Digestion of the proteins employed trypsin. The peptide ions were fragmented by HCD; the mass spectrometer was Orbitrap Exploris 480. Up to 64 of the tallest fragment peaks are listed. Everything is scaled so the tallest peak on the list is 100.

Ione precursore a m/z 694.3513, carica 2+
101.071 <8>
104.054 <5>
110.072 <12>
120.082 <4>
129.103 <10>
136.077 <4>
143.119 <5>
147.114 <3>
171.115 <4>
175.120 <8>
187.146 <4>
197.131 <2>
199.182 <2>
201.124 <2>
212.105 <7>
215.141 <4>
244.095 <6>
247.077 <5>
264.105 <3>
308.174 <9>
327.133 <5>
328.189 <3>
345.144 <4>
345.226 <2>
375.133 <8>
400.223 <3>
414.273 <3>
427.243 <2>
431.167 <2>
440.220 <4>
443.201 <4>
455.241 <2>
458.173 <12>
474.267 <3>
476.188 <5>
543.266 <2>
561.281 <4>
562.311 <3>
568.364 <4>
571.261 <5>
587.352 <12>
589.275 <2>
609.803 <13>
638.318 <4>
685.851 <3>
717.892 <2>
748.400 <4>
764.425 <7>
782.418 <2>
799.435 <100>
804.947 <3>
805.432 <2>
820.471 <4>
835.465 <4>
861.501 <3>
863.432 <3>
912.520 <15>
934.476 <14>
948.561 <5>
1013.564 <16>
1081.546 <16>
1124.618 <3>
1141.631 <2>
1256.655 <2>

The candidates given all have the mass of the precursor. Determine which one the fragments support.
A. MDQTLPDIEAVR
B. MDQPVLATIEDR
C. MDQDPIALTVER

MDQTLPDIEAVR, option A. How many b and y ions does each candidate match? 14 for A, 7 for B and 6 for C.

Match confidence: 99%
Fragment assignments:
mz,ion
175.120,y1
345.226,y3
474.267,y4
587.352,y5
799.435,y7
400.223,y7++
912.520,y8
1013.564,y9
1141.631,y10
1256.655,y11
247.077,b2
375.133,b3
476.188,b4
589.275,b5
782.418,y7-NH3
1124.618,y10-NH3
562.311,y10-H2O++
458.173,b4-H2O
571.261,b5-H2O
685.851,prec-NH3++
187.146,internal TL-CO
197.131,internal TL-H2O
215.141,internal TL
244.095,internal DQ
327.133,internal DQT-H2O
345.144,internal DQT
101.071,imm Q
104.054,imm M
Likely also present: LGHFADMIETVR, charge 2, m/z 694.86; its peaks: b2 171.115, b3 308.174, b4 455.241, y7 863.432, y8 934.476, y9 1081.546